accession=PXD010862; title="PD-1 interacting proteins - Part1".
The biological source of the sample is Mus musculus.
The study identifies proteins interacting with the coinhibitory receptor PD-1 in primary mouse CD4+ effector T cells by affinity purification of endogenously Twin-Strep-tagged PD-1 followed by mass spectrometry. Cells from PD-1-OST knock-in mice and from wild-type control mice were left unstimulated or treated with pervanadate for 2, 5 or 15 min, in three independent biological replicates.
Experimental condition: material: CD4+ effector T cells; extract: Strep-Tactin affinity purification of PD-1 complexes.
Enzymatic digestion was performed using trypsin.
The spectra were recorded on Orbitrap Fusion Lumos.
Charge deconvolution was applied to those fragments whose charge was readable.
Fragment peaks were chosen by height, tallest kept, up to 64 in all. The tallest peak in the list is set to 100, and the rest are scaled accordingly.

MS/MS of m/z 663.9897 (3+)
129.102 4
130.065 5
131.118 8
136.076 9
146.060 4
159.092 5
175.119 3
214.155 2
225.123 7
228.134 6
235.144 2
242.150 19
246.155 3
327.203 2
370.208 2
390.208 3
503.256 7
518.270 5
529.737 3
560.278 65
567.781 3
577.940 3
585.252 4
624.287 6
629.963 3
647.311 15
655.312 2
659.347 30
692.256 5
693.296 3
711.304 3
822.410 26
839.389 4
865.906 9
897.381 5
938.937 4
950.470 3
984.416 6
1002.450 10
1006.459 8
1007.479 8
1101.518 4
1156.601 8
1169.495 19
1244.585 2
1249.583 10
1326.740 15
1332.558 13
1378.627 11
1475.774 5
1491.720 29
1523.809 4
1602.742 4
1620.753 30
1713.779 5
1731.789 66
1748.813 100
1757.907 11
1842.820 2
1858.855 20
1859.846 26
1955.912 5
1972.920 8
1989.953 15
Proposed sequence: LQQELEDKMEVEQQSR
Chance of being right: 99%
Modified residues: none
Formula: C81H136N24O32S
Matched intensity: 53%
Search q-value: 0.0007
Measured neutral mass: 1988.947 Da
Ions assigned:
* 175.119 = y1
* 214.155 = a2
* 225.123 = b2-NH3
* 242.150 = b2
* 370.208 = b3
* 390.208 = y3
* 518.270 = y4
* 567.781 = y9(2+)
* 647.311 = y5
* 865.906 = y14-H2O(2+)
* 938.937 = y15(2+)
* 1006.459 = y8
* 1244.585 = b10
* 1249.583 = y10
* 1378.627 = y11
* 1491.720 = y12
* 1602.742 = y13-H2O
* 1620.753 = y13
* 1731.789 = y14-NH3
* 1748.813 = y14
* 1858.855 = y15-H2O
* 1859.846 = y15-NH3
* 1989.953 = precursor